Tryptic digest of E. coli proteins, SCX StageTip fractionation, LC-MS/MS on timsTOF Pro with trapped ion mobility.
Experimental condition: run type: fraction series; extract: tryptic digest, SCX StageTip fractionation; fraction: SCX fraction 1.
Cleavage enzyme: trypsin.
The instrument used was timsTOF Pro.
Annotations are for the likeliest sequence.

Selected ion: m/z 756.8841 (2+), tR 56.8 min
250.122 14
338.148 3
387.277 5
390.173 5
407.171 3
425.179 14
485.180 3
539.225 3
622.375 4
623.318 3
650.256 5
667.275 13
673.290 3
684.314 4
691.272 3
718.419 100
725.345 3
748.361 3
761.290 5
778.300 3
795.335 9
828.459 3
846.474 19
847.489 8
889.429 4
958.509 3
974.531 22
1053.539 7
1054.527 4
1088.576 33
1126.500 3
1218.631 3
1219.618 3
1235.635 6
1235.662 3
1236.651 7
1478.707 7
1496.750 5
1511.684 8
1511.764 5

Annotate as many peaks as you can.
mz,ion
387.28,y(3)
718.42,y(6)
846.47,y(7)
974.53,y(8)
1088.58,y(9)
1235.66,y(10)
425.18,b(3)
539.23,b(4)
667.28,b(5)
795.34,b(6)
1126.50,b(9)
1218.63,y(10)-NH3
407.17,b(3)-H2O
650.26,b(5)-NH3
778.30,b(6)-NH3
250.12,a(2)
748.36,p-NH3++
390.17,FNQ internal

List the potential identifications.
- NYFNQQPAYVLR 99%